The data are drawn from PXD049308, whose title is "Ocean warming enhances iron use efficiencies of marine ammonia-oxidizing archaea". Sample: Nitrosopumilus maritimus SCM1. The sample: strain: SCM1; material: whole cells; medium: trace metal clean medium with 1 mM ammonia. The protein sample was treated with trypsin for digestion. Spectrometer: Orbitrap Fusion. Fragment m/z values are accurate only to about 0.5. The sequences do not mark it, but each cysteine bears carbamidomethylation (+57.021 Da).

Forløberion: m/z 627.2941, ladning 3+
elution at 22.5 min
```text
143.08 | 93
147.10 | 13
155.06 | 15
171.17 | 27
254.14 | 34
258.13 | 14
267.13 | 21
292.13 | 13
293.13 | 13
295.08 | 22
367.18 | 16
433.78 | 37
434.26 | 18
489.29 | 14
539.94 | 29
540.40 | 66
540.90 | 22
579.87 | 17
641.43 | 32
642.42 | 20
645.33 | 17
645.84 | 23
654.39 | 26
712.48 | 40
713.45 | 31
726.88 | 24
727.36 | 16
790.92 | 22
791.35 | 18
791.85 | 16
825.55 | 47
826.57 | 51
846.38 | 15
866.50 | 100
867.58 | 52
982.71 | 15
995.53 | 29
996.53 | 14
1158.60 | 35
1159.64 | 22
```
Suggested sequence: GLEGAYMYEPDHTQIR
Match confidence: 99%
PTMs: none
Calculated mass: 1878.8570 Da
Precursor error: +1.8 ppm
Matched intensity: 47%
Bonds covered: 8 of 15
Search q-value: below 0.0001
Neutral mass: 1878.860 Da
Order taken from the database: G1-L2, G4-A5, P10-D11, H12-R16
Ion assignments:
```text
143.08 | 93 [a2]
147.10 | 13 [?]
155.06 | 15 [?]
171.17 | 27 [b2]
254.14 | 34 [?]
258.13 | 14 [?]
267.13 | 21 [?]
292.13 | 13 [?]
293.13 | 13 [?]
295.08 | 22 [?]
367.18 | 16 [?]
433.78 | 37 [y7 2+]
434.26 | 18 [?]
489.29 | 14 [y8-H2O 2+]
539.94 | 29 [?]
540.40 | 66 [?]
540.90 | 22 [?]
579.87 | 17 [y9 2+]
641.43 | 32 [?]
642.42 | 20 [?]
645.33 | 17 [y10 2+]
645.84 | 23 [?]
654.39 | 26 [y5]
712.48 | 40 [?]
713.45 | 31 [?]
726.88 | 24 [y11 2+]
727.36 | 16 [?]
790.92 | 22 [y13 2+]
791.35 | 18 [?]
791.85 | 16 [?]
825.55 | 47 [?]
826.57 | 51 [?]
846.38 | 15 [y14-H2O 2+]
866.50 | 100 [y7]
867.58 | 52 [y7 isotope]
982.71 | 15 [?]
995.53 | 29 [y8]
996.53 | 14 [y8 isotope]
1158.60 | 35 [y9]
1159.64 | 22 [y9 isotope]
```